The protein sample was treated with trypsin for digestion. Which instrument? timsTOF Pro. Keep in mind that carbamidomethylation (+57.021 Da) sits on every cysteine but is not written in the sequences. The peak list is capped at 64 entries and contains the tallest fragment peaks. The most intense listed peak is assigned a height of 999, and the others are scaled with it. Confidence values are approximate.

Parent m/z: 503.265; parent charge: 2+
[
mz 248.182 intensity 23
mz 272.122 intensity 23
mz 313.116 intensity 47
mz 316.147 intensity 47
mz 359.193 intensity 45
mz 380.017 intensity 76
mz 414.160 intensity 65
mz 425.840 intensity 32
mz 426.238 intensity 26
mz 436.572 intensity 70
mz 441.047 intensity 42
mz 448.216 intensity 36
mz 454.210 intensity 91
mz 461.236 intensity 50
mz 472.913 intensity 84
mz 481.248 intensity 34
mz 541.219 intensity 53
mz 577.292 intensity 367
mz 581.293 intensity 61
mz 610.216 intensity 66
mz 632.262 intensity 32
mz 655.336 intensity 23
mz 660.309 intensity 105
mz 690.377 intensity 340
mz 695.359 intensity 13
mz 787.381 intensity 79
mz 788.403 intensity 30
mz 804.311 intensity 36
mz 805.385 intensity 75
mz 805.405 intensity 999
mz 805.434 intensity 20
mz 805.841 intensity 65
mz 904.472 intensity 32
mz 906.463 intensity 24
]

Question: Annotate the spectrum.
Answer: y7+ (805.405), y5+ (577.292), y6+ (690.377), b3+ (316.147), y3-NH3+ (359.193), y8+ (904.472)

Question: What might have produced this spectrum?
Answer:
  TVDISNQTK - 0.99